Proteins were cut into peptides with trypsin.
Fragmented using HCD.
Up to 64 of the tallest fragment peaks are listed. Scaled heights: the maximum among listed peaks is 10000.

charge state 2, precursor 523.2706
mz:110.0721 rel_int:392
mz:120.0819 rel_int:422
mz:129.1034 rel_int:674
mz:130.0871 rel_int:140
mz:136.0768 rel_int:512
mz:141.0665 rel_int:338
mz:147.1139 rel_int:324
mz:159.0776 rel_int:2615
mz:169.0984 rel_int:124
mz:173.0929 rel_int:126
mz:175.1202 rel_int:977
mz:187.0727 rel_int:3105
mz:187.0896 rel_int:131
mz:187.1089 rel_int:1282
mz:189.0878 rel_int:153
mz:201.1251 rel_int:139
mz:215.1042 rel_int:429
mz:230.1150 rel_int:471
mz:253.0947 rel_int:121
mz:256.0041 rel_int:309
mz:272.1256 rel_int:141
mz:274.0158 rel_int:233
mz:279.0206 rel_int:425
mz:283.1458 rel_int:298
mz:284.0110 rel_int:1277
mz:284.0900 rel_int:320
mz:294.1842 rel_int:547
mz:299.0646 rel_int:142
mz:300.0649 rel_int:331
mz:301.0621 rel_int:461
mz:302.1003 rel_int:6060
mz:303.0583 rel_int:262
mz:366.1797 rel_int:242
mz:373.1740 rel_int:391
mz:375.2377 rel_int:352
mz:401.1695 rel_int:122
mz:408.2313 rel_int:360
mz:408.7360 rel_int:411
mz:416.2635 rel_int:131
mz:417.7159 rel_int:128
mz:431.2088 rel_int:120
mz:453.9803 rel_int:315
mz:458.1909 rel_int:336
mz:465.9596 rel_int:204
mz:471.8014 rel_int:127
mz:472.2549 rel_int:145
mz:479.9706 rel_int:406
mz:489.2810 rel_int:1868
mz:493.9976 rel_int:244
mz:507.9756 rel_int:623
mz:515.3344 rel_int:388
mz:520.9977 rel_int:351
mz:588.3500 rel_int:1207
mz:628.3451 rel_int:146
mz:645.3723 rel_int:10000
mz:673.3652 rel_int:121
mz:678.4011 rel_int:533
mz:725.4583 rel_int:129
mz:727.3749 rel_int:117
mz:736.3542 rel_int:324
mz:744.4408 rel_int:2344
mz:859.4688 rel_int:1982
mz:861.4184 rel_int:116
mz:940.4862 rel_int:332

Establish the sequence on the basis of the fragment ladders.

The 2+ precursor at m/z 523.2706 corresponds to a neutral mass of 1044.527 Da.

Take water plus a proton (19.018) as the start and read the y series from the C-terminus:
y1 175.1202: +156.1024 = R
y3 375.2377: +200.1175 = a gap (could be L/I + S, or T + V, in either order)
y4 489.2810: +114.0433 = N
y5 588.3500: +99.0690 = V
y6 645.3723: +57.0223 = G
y7 744.4408: +99.0685 = V
y8 859.4688: +115.0280 = D
From the final y ion to the whole peptide (MH+): 186.07 = a gap (could be W, or A + D, or E + G, in either order)

b series, N-terminal residue first, counted from a proton (1.007):
b? 187.0727: +186.0654 = a gap (could be W, or A + D, or E + G, in either order)
b? 302.1003: +115.0276 = D
b? 401.1695: +99.0692 = V
b? 458.1909: +57.0214 = G

Sequence with mass gaps: (186.0654 Da)DVGVN(200.1175 Da)R.

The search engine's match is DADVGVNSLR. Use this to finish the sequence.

- DA: calculated 186.064, observed 186.0654
- SL: calculated 200.116, observed 200.1175
Its calculated mass is 1044.520 Da, and the precursor gives 1044.527.

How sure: 0.99
Marked peaks: {"159.0776": "a2", "175.1202": "y1", "187.0727": "b2", "187.1089": "internal-DV-CO", "201.1251": "internal-SL", "215.1042": "internal-DV", "272.1256": "internal-DVG", "284.0900": "b3-H2O", "302.1003": "b3", "373.1740": "a4", "375.2377": "y3", "401.1695": "b4", "458.1909": "b5", "472.2549": "y4-NH3", "489.2810": "y4", "588.3500": "y5", "628.3451": "y6-NH3", "645.3723": "y6", "744.4408": "y7", "859.4688": "y8"}